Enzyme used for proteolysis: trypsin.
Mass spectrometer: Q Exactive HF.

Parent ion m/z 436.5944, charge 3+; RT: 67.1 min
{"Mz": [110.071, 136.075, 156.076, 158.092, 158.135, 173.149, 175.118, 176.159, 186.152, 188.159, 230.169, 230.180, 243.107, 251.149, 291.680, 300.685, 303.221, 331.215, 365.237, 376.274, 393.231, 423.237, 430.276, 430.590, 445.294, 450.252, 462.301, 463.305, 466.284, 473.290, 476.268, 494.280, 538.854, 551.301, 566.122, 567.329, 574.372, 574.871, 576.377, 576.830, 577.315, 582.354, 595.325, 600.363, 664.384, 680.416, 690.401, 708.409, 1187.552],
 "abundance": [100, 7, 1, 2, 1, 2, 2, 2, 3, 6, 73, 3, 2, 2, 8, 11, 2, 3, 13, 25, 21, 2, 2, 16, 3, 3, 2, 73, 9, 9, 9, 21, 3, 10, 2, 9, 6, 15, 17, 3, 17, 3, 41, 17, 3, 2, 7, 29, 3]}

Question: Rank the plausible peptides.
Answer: [TMT6plex]-YTTLHSK[TMT6plex], probability 99%

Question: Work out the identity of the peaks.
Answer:
376.274 → y1+ +K[TMT6plex]
463.305 → y2+ +S
600.363 → y3+ +H
300.685 → y3++
393.231 → b1+ +[TMT6plex]-Y
494.280 → b2+ +T
595.325 → b3+ +T
708.409 → b4+ +L
423.237 → b5++ +H
445.294 → y2-H2O+
582.354 → y3-H2O+
291.680 → y3-H2O++
476.268 → b2-H2O+
577.315 → b3-H2O+
690.401 → b4-H2O+
365.237 → a1+
466.284 → a2+
567.329 → a3+
680.416 → a4+
430.590 → precursor-H2O+++
251.149 → internal LH
110.071 → immonium H
136.075 → immonium Y
230.169 → whole tag